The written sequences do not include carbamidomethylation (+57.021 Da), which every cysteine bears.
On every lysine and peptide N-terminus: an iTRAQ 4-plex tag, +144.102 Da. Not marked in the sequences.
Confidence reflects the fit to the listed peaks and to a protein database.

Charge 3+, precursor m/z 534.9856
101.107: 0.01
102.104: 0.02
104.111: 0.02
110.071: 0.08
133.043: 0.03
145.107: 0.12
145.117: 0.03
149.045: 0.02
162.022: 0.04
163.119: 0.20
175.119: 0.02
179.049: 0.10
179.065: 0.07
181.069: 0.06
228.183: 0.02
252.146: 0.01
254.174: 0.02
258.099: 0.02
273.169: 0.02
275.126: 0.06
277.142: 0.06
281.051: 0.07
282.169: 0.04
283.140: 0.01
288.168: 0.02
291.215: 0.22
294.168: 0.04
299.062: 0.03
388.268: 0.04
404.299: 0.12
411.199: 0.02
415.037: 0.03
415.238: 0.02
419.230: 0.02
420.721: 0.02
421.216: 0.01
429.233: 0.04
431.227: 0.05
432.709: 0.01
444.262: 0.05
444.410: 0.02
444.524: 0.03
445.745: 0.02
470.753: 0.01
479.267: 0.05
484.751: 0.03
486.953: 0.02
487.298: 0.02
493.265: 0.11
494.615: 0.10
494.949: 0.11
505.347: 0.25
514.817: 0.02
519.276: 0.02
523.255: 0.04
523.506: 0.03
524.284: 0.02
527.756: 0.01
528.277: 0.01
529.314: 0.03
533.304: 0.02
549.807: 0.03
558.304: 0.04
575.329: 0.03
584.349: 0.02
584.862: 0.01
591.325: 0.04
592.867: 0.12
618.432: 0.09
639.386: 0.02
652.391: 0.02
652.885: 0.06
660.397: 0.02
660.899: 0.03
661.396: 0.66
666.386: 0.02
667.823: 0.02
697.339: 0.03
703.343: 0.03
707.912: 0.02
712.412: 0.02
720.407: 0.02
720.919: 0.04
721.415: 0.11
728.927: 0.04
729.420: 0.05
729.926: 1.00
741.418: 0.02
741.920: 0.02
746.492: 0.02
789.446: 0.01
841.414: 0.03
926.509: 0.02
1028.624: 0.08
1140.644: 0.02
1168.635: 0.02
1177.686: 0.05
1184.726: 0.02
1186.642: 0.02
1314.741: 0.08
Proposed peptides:
1. HHRPGQQITLK [high]
PTMs: only the fixed ones
Cleavages seen: 8 of 10
Protein match: Complement C3 (C3, Q2UVX4)
Location: 572-582
Observed mass: 1601.935 Da
Fragment ions: y10++ at 661.396; y3 at 505.347; y1 at 291.215; y9++ at 592.867; y2 at 404.299; b7++ at 493.265; y4 at 618.432; y8 at 1028.624; imm. H at 110.071; y10-NH3++ at 652.885; b3-NH3 at 558.304; b9-H2O++ at 591.325; b1 at 282.169; b6++ at 429.233; b7-NH3++ at 484.751; prec-NH3+++ at 529.314; b8++ at 549.807; b3 at 575.329; int. PGQQ at 411.199; y9 at 1184.726; y5 at 746.492; a1 at 254.174; y10-H2O++ at 652.391; b6-NH3++ at 420.721; y9-NH3++ at 584.349; b2 at 419.230; y8++ at 514.817; b3++ at 288.168; int. PGQQI at 524.284; int. PGQ at 283.140

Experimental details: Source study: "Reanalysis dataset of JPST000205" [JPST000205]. Sample source (organism): Homo sapiens. The proteins underwent trypsin digestion. Mass spectrometer: LTQ Orbitrap Velos.